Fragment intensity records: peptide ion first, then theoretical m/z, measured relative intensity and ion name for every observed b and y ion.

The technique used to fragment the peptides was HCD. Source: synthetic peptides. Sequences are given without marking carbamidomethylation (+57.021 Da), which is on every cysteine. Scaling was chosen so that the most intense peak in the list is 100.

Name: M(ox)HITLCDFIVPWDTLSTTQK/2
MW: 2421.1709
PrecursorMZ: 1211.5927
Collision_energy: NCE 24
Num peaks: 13
285.102 11 b2
398.186 20 b3
499.233 6 b4
564.299 7 y5
887.375 6 b7
1034.443 6 b8
1147.527 25 b9
1176.589 100 y10
1246.596 58 b10
1275.658 23 y11
1535.810 7 y13
1644.755 5 b13
1810.868 6 y15

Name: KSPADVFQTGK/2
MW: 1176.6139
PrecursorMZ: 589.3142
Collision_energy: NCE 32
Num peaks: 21
147.113 6 y1
204.134 12 y2
216.134 25 b2
305.182 20 y3
313.187 1 b3
433.241 12 y4
437.227 1 b8^2
481.751 100 y9^2
499.251 4 b5
516.261 3 b10^2
525.267 9 y10^2
580.309 45 y5
598.320 4 b6
679.377 19 y6
794.404 33 y7
865.441 29 y8
873.446 4 b8
962.494 99 y9
974.494 2 b9
1031.516 9 b10
1049.526 43 y10

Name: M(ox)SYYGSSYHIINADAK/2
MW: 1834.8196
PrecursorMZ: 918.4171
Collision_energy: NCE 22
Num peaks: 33
147.113 7 y1
218.150 100 y2
235.075 31 b2
333.177 19 y3
398.138 58 b3
404.214 17 y4
518.257 54 y5
561.201 26 b4
618.223 8 b5
631.341 59 y6
638.320 5 y12^2
705.255 6 b6
719.852 28 y13^2
744.425 22 y7
801.383 70 y14^2
809.846 6 b14^2
844.899 6 y15^2
845.364 19 b15^2
881.484 46 y8
955.350 5 b8
1044.547 21 y9
1092.409 28 b9
1131.579 25 y10
1205.493 42 b10
1218.611 27 y11
1275.633 84 y12
1318.577 35 b11
1432.620 21 b12
1438.696 74 y13
1503.657 12 b13
1601.759 7 y14
1618.684 85 b14
1689.721 21 b15

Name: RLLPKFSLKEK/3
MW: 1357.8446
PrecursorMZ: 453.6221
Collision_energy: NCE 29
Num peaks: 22
147.113 16 y1
270.192 8 b2
276.155 7 y2
302.687 2 y5^2
304.716 6 b5^2
376.221 20 y6^2
378.250 21 b6^2
383.277 100 b3
404.250 11 y3
421.766 8 b7^2
480.329 5 b4
488.795 5 y8^2
517.334 15 y4
542.355 12 b9^2
604.366 53 y5
606.877 13 b10^2
608.424 46 b5
751.435 50 y6
755.493 2 b6
879.530 8 y7
955.609 4 b8
976.583 1 y8

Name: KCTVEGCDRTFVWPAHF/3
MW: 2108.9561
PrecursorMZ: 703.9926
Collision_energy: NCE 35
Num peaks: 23
166.086 12 y1
245.128 2 b4^2
289.133 16 b2
303.145 100 y2
374.182 9 y3
390.181 2 b3
471.235 35 y4
604.263 3 b10^2
618.292 2 b5
657.314 10 y5
677.798 13 b11^2
718.332 4 y11^2
727.332 19 b12^2
746.843 4 y12^2
811.364 5 y13^2
820.371 15 b13^2
860.899 4 y14^2
868.898 7 b14^2
904.416 6 b15^2
911.422 3 y15^2
991.438 3 y16^2
1160.600 2 y9
1453.656 2 b12

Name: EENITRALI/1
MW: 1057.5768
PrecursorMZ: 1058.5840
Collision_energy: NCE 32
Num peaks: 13
259.092 14 b2
316.223 3 y3
373.135 68 b3
472.324 18 y4
486.219 25 b4
573.372 17 y5
587.267 13 b5
686.456 13 y6
743.368 69 b6
800.499 100 y7
814.405 25 b7
927.489 42 b8
929.541 54 y8

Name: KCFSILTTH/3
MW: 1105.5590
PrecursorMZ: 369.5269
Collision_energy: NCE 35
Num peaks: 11
129.066 1 y2^2
156.077 100 y1
236.132 1 y4^2
257.124 22 y2
289.133 4 b2
358.172 20 y3
436.201 3 b3
471.256 11 y4
523.233 9 b4
584.340 1 y5
636.317 4 b5

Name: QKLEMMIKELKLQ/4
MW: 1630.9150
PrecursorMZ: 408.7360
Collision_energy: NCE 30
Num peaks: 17
147.076 100 y1
257.161 4 b2
260.160 55 y2
370.245 9 b3
379.742 75 y6^2
388.255 58 y3
436.284 55 y7^2
501.340 59 y4
501.804 75 y8^2
501.959 9 y12^3
567.325 39 y9^2
622.841 15 b10^2
630.382 85 y5
631.846 15 y10^2
688.388 14 y11^2
758.477 94 y6
871.561 21 y7

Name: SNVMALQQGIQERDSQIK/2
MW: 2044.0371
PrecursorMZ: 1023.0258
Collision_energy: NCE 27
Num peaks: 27
147.113 12 y1
202.082 31 b2
260.197 38 y2
301.151 65 b3
432.191 32 b4
475.287 100 y4
503.228 78 b5
616.312 49 b6
715.373 15 y12^2
744.371 37 b7
746.416 39 y6
771.915 37 y13^2
807.434 51 y14^2
872.429 16 b8
872.954 65 y15^2
875.458 36 y7
893.431 54 b16^2
922.488 42 y16^2
949.973 66 b17^2
1003.517 59 y8
1042.535 26 b10
1170.594 10 b11
1173.622 75 y10
1301.681 69 y11
1429.739 55 y12
1542.823 17 y13
1613.861 13 y14

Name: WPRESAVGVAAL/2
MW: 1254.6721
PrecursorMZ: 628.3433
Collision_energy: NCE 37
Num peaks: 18
132.102 19 y1
203.139 19 y2
274.176 2 y3
364.180 2 b6^2
413.714 2 b7^2
440.240 2 b3
442.225 12 b8^2
491.759 4 b9^2
527.277 2 b10^2
569.283 1 b4
656.315 1 b5
727.352 12 b6
826.421 11 b7
883.442 100 b8
982.510 28 b9
1053.548 16 b10
1069.600 2 y11
1124.585 5 b11

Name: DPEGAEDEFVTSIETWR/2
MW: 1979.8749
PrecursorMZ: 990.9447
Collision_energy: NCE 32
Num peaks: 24
175.119 20 y1
213.087 31 b2
342.130 27 b3
361.198 10 y2
399.151 23 b4
462.246 19 y3
470.188 36 b5
591.289 23 y4
599.231 27 b6
704.373 16 y5
714.258 12 b7
791.405 36 y6
843.300 15 b8
892.452 79 y7
933.431 5 y16^2
990.369 4 b9
991.521 100 y8
1089.437 6 b10
1138.589 50 y9
1267.632 41 y10
1382.659 45 y11
1511.701 41 y12
1582.738 14 y13
1639.760 34 y14

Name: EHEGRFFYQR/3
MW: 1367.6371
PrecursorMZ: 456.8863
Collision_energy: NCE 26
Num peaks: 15
175.119 5 y1
233.624 1 y3^2
267.109 10 b2
303.178 3 y2
307.158 1 y4^2
396.151 2 b3
458.743 1 y6^2
466.241 11 y3
487.254 50 y7^2
533.741 1 b8^2
551.775 100 y8^2
597.770 1 b9^2
613.309 5 y4
620.305 5 y9^2
760.378 4 y5

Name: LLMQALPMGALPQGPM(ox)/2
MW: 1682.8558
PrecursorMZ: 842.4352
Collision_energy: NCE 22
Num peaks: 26
166.053 2 y1
227.175 3 b2
263.106 21 y2
320.127 24 y3
358.216 1 b3
448.186 3 y4
486.274 3 b4
545.239 100 y5
557.312 21 b5
658.323 18 y6
670.396 43 b6
729.360 1 y7
767.448 1 b7
786.381 6 y8
898.489 4 b8
917.422 1 y9
955.510 2 b9
1014.475 74 y10
1026.547 15 b10
1127.559 4 y11
1139.632 29 b11
1198.596 2 y12
1236.684 1 b12
1326.654 1 y13
1364.743 5 b13
1421.764 4 b14

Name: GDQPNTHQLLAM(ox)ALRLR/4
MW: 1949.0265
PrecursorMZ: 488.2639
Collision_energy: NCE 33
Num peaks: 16
173.056 63 b2
175.119 30 y1
288.203 5 y2
301.114 9 b3
314.716 5 y5^2
388.234 4 y6^2
423.753 26 y7^2
446.599 19 y11^3
480.295 47 y8^2
518.296 24 y13^3
536.837 41 y9^2
550.647 100 y14^3
600.866 69 y10^2
669.395 32 y11^2
719.919 34 y12^2
776.941 28 y13^2